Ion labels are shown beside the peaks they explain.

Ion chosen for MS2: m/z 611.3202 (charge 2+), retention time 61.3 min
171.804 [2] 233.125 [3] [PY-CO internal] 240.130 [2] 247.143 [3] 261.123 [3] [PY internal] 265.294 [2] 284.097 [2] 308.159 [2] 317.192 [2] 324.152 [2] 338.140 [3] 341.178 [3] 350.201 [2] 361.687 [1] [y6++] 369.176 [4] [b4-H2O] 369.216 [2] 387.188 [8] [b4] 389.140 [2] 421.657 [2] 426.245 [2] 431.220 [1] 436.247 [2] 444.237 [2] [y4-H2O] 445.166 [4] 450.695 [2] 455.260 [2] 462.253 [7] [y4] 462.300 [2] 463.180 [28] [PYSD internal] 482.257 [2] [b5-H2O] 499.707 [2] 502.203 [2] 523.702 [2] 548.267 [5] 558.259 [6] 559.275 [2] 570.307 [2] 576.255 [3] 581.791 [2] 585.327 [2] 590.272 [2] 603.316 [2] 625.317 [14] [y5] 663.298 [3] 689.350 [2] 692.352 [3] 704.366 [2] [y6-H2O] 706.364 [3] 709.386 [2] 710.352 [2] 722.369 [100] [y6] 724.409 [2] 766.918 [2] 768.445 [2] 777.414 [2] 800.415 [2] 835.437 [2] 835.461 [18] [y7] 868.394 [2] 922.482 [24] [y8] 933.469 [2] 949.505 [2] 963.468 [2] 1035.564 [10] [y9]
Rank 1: GELSLPYSDLK
Est. probability: 99%
Molecular formula: C55H88N12O19 | Intensity explained: 69% | Backbone bonds with an ion: 6 of 10 | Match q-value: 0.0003 | Neutral mass: 1220.626 Da | Stretches of unproven order: G1-E2, S8-K11

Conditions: Cleavage enzyme: trypsin. The peptides were measured on timsTOF Pro.